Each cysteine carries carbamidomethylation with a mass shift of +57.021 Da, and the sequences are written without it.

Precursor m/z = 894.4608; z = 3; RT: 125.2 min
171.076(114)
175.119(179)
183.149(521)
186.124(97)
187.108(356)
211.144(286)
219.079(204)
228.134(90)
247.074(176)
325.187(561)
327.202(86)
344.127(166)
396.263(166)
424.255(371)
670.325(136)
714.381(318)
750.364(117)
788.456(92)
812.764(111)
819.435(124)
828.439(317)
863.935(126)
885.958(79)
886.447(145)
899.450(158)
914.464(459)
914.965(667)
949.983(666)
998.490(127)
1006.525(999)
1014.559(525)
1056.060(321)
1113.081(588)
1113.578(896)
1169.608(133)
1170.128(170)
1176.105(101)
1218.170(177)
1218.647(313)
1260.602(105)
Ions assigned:
175.119	y1
788.456	y8
1014.559	y10
714.381	y14++
828.439	y16++
885.958	y17++
914.464	y18++
949.983	y19++
1006.525	y20++
1056.060	y21++
1113.081	y22++
247.074	b2
344.127	b3
670.325	b6
819.435	y16-H2O++
219.079	a2
183.149	internal PI-CO
211.144	internal PI
228.134	internal IN
325.187	internal PIN
327.202	internal INV
424.255	internal PINV
914.965	y18++ M+1
1113.578	y22++ M+1
Best match: DMPINVLAGDIDAARDPETGLASAIR, good, 90%
Error: +4.3 ppm
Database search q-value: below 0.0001
Species: Ruegeria pomeroyi
Neutral mass: 2680.361 Da
Order not fixed by the main ion series: D1-M2, I11-D12, A13-D16, P17-E18, T19-I25

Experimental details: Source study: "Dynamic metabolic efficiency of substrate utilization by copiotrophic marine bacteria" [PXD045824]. Species in the dataset: Alteromonas macleodii and Ruegeria pomeroyi DSS-3. Experimental condition: strain: DSS-3; material: cells; medium: acetate. The protein sample was treated with trypsin for digestion. MS used: Orbitrap Fusion.